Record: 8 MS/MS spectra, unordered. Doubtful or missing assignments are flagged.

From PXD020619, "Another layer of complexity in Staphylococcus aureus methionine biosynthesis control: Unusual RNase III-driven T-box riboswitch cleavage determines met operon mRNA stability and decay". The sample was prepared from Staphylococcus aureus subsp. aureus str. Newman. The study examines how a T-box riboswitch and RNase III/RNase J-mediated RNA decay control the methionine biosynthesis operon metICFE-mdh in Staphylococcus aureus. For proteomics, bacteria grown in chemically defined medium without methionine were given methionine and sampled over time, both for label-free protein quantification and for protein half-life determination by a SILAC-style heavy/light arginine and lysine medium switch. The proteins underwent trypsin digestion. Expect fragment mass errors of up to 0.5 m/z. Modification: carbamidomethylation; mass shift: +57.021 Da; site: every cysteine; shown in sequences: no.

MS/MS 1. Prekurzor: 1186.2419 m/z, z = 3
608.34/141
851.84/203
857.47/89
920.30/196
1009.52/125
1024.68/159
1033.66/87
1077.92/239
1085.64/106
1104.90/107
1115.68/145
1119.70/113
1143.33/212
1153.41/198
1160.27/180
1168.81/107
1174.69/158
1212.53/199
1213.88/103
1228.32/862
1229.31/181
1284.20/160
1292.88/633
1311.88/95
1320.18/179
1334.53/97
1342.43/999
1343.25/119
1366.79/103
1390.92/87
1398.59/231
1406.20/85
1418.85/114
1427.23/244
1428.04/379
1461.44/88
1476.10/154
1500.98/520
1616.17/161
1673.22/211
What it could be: {"VLNDDFGLVEGLMTTIHAYTGDQNTQDAPHRK": "90%"}
Modified residues: none; Explained intensity: 62%; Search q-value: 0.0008
Peak identities:
1342.43  y24++
1228.32  y22++
1292.88  y23++
1500.98  y27++
1427.23  y26++
1077.92  y19++ or y29+++
1398.59  y25++
1143.33  y20++
1673.22  y30++
1153.41  y31+++
920.30  y16++ or b17-NH3++
1616.17  y29++
1115.68  b21-H2O++ or y30+++
608.34  y5
1085.64  b30+++ or b10-NH3
1366.79  y12
857.47  b8-NH3

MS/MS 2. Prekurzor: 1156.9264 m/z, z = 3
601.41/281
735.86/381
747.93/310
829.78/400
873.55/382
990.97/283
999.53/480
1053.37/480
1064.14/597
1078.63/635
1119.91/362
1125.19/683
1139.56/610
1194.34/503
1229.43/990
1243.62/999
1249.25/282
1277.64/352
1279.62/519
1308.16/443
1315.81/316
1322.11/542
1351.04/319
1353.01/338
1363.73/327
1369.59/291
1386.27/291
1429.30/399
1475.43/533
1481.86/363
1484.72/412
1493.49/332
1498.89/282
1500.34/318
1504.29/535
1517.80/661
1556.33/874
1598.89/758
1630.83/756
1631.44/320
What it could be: {"(+42.01)-MKQVLVACGAGIATSTVVNNAIEEMAKEHNIK": "60%", "anything else": "40%"}
Peak identities:
1630.83  b16
1351.04  b26++
1315.81  b25++
1249.25  y24++

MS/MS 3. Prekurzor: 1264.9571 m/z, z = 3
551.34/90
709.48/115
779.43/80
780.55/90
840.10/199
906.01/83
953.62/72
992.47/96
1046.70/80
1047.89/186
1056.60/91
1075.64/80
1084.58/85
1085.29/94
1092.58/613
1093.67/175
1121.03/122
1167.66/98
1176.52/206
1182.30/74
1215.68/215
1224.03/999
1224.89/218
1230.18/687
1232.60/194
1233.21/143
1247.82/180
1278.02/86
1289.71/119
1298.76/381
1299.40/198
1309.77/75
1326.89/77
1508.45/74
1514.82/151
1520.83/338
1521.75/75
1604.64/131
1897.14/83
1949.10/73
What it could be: {"VGGIGTGGGM(+15.99)IQGLGYLLSQITDYKQLTDMAQYGDR": "50%", "VGGIGTGGGMIQGLGYLLSQITDYKQLTDM(+15.99)AQYGDR": "5%", "anything else": "45%"}
Peak identities for the leading candidate:
709.48  y6
1056.60  y9
551.34  b13++
1084.58  b13-NH3
1046.70  y27+++

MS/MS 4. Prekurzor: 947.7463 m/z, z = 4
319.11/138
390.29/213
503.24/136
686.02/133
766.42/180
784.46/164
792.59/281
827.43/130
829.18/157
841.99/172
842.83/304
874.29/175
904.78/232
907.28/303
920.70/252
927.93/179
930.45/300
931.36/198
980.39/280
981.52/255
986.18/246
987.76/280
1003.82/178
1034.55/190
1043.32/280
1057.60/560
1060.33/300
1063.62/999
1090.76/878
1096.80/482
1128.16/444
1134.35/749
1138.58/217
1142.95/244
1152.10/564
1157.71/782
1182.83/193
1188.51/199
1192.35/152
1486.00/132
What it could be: {"SSLGVASVAISTLLLLMSNGEAKAAEETGVTNTEAQPK": "60%", "anything else": "40%"}
Peak identities:
1157.71  b24++
920.70  b19-H2O++
1188.51  y23++
829.18  b17++

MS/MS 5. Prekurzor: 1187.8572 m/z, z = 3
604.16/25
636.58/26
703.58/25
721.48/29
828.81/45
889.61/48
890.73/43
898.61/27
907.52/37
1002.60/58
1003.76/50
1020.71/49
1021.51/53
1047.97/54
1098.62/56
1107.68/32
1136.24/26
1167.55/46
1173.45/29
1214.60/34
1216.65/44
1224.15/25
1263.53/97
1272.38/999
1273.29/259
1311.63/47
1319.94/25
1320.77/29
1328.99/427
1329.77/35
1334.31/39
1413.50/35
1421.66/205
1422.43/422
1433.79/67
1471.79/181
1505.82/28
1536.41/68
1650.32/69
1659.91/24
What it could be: {"TYDLEVWLPSYNDYKEISSCSNCTDFQAR": "30%", "TYDIEVWLPSYNDYKEISSCSNCTDFQAR": "30%", "anything else": "40%"}
Peak identities for the leading candidate:
1002.60  b8-H2O
1098.62  y9
1020.71  b8
889.61  b7-H2O
907.52  b7
1413.50  b23++
721.48  b6
636.58  y5
703.58  b6-H2O

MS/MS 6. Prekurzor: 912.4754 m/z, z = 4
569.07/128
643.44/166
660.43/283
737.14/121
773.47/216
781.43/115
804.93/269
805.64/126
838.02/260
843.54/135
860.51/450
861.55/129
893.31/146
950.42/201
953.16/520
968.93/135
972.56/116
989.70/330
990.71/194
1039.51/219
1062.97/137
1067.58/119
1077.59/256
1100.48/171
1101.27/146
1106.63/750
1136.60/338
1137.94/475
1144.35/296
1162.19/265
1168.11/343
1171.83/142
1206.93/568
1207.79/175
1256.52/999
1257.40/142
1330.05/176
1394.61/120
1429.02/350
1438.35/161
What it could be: {"TDLINAVAEQADLTKKEAGSAVDAVFESIQNSLAK": "90%"}
Modified residues: none; Explained intensity: 64%; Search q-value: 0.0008
Peak identities:
1256.52  b25++
1106.63  y32+++ or b32+++
1206.93  b24++
860.51  y8
1429.02  b28-H2O++
1136.60  y10
989.70  y9
1144.35  y33+++ or b33+++
660.43  y6
804.93  b24+++
838.02  b25+++
1039.51  b30+++
773.47  y7
990.71  y9 isotope
1330.05  b26++
643.44  y6-NH3
843.54  y8-NH3
861.55  y8 isotope
569.07  y10++
1394.61  b27++
972.56  y9-NH3
781.43  b8-NH3 or b23+++

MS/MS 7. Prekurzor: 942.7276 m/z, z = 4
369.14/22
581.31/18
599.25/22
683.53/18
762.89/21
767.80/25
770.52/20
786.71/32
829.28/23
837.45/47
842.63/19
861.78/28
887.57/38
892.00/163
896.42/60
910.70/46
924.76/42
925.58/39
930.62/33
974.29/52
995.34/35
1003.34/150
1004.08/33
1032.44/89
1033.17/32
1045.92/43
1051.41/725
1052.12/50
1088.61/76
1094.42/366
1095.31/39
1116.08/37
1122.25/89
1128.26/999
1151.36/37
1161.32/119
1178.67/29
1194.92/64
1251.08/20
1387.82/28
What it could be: {"GETVTEGSSSNAYAIKDGVIYTHPINNYILNGITR": "90%"}
Modified residues: none; Explained intensity: 69%; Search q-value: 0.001
Peak identities:
1128.26  y31+++
1051.41  y29+++
1094.42  y30+++
1003.34  y27+++
1161.32  y32+++
1032.44  b11-NH3 or y28+++
974.29  y26+++
1151.36  y20++
1387.82  y12
829.28  y22+++
599.25  b6-H2O
369.14  b4-H2O
762.89  y13++

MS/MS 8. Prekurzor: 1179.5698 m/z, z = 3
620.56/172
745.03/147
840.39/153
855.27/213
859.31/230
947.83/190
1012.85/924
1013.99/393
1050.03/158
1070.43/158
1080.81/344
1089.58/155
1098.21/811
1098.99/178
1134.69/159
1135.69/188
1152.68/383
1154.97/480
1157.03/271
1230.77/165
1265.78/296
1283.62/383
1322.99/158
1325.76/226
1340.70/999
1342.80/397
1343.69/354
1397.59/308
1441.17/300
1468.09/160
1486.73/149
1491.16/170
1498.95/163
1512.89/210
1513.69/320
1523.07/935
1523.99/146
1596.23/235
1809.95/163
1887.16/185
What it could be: {"GITEADASINWALGLMNEGSQIIDNTTNLFGDR": "90%"}
Modified residues: none; Explained intensity: 47%; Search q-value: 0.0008
Peak identities:
1012.85  y18++
1098.21  y20++
1154.97  y21++
1342.80  b13
1152.68  y10
1283.62  y23++
1343.69  b13 isotope
1513.69  b29-H2O++
1265.78  y11
1596.23  b30++
1325.76  b13-NH3
1512.89  b15
947.83  y17++
1135.69  y10-NH3
1887.16  b18
1134.69  y10-H2O